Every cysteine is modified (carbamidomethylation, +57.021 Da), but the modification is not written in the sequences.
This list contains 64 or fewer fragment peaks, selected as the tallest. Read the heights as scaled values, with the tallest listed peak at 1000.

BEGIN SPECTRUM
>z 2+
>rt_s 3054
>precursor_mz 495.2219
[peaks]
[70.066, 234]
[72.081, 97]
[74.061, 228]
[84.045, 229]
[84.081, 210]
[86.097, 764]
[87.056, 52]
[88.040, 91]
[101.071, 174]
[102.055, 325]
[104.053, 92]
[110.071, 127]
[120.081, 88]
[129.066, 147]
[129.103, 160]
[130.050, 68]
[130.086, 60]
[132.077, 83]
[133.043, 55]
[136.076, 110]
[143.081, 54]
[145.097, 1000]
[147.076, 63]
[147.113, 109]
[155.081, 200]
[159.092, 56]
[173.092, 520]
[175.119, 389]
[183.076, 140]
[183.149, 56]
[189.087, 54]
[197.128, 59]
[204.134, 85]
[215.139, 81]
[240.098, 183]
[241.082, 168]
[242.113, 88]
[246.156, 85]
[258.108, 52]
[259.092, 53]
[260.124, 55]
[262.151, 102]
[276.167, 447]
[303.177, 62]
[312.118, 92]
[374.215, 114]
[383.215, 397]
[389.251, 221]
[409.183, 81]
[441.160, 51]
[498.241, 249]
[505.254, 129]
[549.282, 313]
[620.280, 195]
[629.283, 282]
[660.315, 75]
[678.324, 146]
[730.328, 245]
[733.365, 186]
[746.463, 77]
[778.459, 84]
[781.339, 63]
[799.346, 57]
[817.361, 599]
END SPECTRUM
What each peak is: y1 +R = 175.12, y2 +T = 276.17, y3 +I = 389.25, y4 +C = 549.28, y5 +E = 678.32, b2 +[Gln->pyro-Glu]-QA = 183.08, b3 +E = 312.12, b4 +E = 441.16, y5-18 = 660.32, a1 = 84.05, a2 = 155.08, imm T = 74.06, imm L/I = 86.10, imm Q = 101.07, imm E = 102.06, imm C(cam) = 133.04
Match: [Gln->pyro-Glu]-QAEECITR (0.99)
Molecular formula: C39H64N12O16S | Monoisotopic mass: 988.4284 Da | Explained intensity: 34% | Bonds covered: 6 of 7 | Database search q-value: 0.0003 | Protein: Glutathione S-transferase LANCL1 (Lancl1, O89112) | Protein's organism: Mus musculus | Measured neutral mass: 988.429 Da | Order not shown by the fragments: Q1-A2

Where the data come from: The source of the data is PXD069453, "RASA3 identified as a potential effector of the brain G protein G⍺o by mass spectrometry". Sample source (organism): Mus musculus. The sample: material: whole brain lysate immunoprecipitate; treatment: control IgG IP; extract: gel plug in-gel tryptic digest. Protein cleavage by trypsin. Instrument = Q Exactive Plus.